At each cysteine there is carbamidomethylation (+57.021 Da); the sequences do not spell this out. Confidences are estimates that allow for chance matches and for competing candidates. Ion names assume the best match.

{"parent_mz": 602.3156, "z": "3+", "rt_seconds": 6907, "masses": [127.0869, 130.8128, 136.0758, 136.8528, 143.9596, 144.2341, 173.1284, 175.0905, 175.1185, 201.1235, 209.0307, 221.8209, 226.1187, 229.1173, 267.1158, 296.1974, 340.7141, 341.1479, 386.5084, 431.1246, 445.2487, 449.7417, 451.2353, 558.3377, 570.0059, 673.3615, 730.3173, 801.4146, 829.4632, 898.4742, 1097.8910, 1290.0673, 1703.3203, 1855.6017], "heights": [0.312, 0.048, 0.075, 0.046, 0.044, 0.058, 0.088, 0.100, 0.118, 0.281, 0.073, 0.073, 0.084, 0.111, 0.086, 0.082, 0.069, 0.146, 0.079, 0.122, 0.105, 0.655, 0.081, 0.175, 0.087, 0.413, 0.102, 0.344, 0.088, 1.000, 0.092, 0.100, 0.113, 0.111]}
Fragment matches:
| m/z | ion |
|---|---|
| 175.1185 | y1 +R |
| 445.2487 | y4 +QAA |
| 558.3377 | y5 +L |
| 673.3615 | y6 +D |
| 801.4146 | y7 +Q |
| 898.4742 | y8 +P |
| 449.7417 | y8^2 |
| 267.1158 | a2 |
| 173.1284 | SL-CO internal |
| 201.1235 | SL internal |
| 226.1187 | PQ internal |
| 229.1173 | DL internal |
| 341.1479 | PQD internal |
| 136.0758 | Y immonium |
Likeliest peptide: MYDSLLALPQDLQAAR
Conf.: good
Modified residues: none
Mass error: +3.3 ppm
Explained intensity: 66%
Protein match: Claudin-3 (Cldn3, Q9Z0G9)
Neutral mass: 1803.925 Da
Order taken from the database: M1-L8, Q13-A15

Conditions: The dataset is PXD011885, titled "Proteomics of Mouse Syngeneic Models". Derived from Mus musculus. Experimental condition: strain: 4T1; tumor type: breast cancer; extract: membrane-enriched fraction. Protease for the digest: trypsin. Instrument used: Q Exactive. Fragmentation used: HCD.